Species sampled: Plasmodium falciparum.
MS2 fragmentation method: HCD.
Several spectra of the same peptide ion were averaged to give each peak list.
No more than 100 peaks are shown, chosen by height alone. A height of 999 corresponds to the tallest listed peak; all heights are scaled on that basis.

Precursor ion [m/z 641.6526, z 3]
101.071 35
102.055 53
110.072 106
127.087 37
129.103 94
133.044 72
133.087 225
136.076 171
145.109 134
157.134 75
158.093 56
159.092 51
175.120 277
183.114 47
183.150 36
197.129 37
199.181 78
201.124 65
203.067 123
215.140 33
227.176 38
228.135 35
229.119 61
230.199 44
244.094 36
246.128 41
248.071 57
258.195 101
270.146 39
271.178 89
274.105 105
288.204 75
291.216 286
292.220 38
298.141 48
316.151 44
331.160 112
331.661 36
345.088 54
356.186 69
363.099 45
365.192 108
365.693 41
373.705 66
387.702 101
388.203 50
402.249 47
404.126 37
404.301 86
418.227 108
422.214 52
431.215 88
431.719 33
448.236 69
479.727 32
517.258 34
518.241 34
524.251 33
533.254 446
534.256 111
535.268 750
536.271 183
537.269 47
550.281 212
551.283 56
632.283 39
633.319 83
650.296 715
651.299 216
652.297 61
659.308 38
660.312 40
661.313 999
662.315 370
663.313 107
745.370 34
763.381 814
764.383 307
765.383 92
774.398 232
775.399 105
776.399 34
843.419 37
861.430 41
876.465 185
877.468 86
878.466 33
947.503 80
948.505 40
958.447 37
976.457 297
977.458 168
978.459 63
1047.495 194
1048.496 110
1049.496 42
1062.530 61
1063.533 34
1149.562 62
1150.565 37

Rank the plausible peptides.
[+144.1021]-IC[+57.0215]DQISDAILDSC[+57.0215]LR (confident)

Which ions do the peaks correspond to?
- 101.071: immonium Q
- 133.044: immonium C(cam)
- 145.109: intact tag
- 158.093: y1-NH3
- 175.120: y1
- 183.114: IS-H2O internal
- 199.181: IL-CO internal
- 201.124: IS internal
- 203.067: SD internal
- 227.176: IL internal
- 229.119: LD internal
- 230.199: a1
- 244.094: DQ internal
- 248.071: SC[+57.0215] internal
- 258.195: b1
- 271.178: y2-NH3
- 274.105: SDA internal
- 288.204: y2
- 298.141: ISD-H2O internal
- 316.151: ISD internal
- 345.088: DSC[+57.0215]-H2O internal
- 363.099: DSC[+57.0215] internal
- 404.126: C[+57.0215]DQ internal
- 418.227: b2
- 448.236: y3
- 517.258: y4-H2O
- 518.241: y4-NH3
- 533.254: b3
- 534.256: b3 isotope
- 535.268: y4
- 536.271: y4 isotope
- 537.269: y4 2nd isotope
- 632.283: y5-H2O
- 633.319: a4
- 650.296: y5
- 651.299: y5 isotope
- 652.297: y5 2nd isotope
- 661.313: b4
- 662.315: b4 isotope
- 663.313: b4 2nd isotope
- 745.370: y6-H2O
- 763.381: y6
- 764.383: y6 isotope
- 765.383: y6 2nd isotope
- 774.398: b5
- 775.399: b5 isotope
- 776.399: b5 2nd isotope
- 843.419: b6-H2O
- 861.430: b6
- 876.465: y7
- 877.468: y7 isotope
- 878.466: y7 2nd isotope
- 947.503: y8
- 948.505: y8 isotope
- 958.447: b7-H2O
- 976.457: b7
- 977.458: b7 isotope
- 978.459: b7 2nd isotope
- 1047.495: b8
- 1048.496: b8 isotope
- 1049.496: b8 2nd isotope
- 1062.530: y9
- 1063.533: y9 isotope
- 1149.562: y10
- 1150.565: y10 isotope

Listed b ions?
b1, b2, b3, b4, b5, b6, b7 and b8.